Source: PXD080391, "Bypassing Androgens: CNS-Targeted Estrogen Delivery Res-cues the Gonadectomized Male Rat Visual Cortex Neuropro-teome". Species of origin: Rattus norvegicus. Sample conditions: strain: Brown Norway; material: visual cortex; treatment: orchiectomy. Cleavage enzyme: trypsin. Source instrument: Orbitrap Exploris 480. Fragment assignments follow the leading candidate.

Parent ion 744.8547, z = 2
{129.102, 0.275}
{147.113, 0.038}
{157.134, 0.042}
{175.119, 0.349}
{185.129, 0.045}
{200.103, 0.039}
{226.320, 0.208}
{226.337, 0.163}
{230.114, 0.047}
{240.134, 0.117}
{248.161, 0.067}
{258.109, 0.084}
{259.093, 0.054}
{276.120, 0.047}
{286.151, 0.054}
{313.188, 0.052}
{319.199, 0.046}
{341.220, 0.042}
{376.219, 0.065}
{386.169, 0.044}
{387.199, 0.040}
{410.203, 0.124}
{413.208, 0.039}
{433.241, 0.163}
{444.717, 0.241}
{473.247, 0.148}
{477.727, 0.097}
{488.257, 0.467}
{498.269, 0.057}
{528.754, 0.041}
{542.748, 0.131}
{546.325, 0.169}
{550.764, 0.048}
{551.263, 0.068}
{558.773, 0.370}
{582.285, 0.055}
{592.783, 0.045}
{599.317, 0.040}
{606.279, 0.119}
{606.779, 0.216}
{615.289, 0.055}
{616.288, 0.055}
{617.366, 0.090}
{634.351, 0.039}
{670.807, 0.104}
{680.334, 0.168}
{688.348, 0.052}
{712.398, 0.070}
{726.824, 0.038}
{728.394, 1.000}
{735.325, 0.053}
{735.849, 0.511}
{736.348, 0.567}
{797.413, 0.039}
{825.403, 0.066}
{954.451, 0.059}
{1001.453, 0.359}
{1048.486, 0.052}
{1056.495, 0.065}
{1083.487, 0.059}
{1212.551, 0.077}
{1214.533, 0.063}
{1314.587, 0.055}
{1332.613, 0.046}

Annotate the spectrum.
175.12 is y1 +R; 488.26 is y4 +QGQ; 444.72 is y7++ +RED; 558.77 is y9++ +LD; 616.29 is y10++ +D; 680.33 is y11++ +K; 1001.45 is b8; 1314.59 is b11 +QGQ; 286.15 is y2-NH3; 1214.53 is y10-NH3; 240.13 is b2-H2O; 735.85 is p-H2O++; 736.35 is p-NH3++

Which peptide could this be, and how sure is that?
* EKDLDREDQGQR - 99%

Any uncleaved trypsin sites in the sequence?
2 missed: after K2 and R6.

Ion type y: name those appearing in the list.
y1, y4, y7, y9, y10 and y11.